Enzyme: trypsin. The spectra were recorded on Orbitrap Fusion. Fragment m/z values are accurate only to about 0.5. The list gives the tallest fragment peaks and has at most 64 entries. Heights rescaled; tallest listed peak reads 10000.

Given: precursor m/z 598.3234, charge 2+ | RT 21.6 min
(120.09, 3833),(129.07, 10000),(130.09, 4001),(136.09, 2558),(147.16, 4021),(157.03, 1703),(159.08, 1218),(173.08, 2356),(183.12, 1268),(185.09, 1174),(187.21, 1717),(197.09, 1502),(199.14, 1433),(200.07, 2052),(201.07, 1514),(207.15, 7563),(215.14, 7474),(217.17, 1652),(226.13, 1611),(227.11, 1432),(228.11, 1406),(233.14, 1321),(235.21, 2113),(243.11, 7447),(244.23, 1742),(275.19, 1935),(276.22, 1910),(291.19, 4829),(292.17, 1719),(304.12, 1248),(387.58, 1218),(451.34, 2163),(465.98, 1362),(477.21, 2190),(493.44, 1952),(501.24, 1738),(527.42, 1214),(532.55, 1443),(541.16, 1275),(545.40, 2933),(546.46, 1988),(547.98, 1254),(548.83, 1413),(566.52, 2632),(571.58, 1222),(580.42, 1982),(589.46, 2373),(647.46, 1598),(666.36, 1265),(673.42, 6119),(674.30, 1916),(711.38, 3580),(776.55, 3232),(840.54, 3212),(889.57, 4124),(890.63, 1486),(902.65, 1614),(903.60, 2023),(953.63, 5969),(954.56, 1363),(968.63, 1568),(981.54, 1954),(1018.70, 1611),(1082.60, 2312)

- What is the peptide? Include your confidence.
  1. IEIEAM(ox)AFKK: high

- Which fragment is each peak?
  147.16 → y1 +K
275.19 → y2 +K
493.44 → y4 +AF
711.38 → y6 +AM(ox)
840.54 → y7 +E
953.63 → y8 +I
1082.60 → y9 +E
243.11 → b2 +IE
129.07 → y1-H2O
903.60 → b8-H2O
215.14 → a2
589.46 → prec-H2O²⁺
120.09 → imm F
954.56 → y8+i

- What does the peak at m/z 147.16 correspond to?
  The peak at m/z 147.16 is the ion y1, which here means the last residue (K), charge 1+.

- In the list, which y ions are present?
  y1, y2, y4, y6, y7, y8 and y9.